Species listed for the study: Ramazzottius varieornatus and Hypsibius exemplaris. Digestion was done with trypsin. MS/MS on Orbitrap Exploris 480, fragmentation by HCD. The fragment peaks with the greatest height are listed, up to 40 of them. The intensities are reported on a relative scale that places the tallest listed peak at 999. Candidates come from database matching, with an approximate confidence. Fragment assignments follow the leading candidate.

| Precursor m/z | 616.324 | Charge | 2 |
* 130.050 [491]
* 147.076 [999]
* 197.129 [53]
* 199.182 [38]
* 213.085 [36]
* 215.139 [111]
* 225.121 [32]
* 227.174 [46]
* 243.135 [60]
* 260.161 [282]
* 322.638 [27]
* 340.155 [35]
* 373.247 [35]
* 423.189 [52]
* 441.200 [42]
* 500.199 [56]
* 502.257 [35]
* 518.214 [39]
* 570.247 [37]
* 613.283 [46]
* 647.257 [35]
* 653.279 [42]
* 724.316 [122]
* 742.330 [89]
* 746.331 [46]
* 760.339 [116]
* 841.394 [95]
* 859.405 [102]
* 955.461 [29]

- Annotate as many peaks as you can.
  147.076 y1; 260.161 y2; 373.247 y3; 243.135 b2; 760.339 b7; 859.405 b8; 130.050 y1-NH3; 225.121 b2-H2O; 340.155 b3-H2O; 441.200 b4-H2O; 570.247 b5-H2O; 742.330 b7-H2O; 841.394 b8-H2O; 215.139 a2; 199.182 internal LI-CO; 227.174 internal LI

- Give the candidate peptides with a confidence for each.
  EIDTETAVLIQ
Posterior probability: 0.99